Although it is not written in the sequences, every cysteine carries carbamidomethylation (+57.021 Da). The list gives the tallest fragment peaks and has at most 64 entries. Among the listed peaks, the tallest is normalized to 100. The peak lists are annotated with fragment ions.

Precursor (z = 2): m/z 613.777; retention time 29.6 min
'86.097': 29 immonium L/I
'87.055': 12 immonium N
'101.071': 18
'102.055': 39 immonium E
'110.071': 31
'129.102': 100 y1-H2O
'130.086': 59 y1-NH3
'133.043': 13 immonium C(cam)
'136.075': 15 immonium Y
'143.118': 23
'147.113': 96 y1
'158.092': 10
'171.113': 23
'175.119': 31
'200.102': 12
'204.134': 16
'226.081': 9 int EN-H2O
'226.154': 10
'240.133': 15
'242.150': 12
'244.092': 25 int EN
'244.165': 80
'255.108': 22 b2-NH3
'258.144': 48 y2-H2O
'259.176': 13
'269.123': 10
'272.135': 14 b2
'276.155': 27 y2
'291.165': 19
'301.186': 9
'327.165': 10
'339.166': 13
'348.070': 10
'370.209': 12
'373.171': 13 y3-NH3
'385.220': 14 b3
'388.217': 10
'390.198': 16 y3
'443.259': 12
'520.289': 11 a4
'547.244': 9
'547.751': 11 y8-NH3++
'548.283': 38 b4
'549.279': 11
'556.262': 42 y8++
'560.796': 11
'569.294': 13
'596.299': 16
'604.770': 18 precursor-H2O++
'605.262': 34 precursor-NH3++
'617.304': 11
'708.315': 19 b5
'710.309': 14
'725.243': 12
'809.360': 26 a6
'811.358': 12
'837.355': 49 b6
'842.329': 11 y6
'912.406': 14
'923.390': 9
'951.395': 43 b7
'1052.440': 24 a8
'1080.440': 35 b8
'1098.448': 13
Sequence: DRLYCENEK 99%
PTMs: only the fixed ones
Theoretical neutral mass: 1225.5397 Da
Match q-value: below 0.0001
From protein: Isoleucine--tRNA ligase, mitochondrial (Iars2, Q8BIJ6)

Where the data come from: Sample species: Mus musculus. Sample conditions: genotype: wild type. The enzyme used for digestion was trypsin. These are HCD spectra acquired on Q Exactive Plus.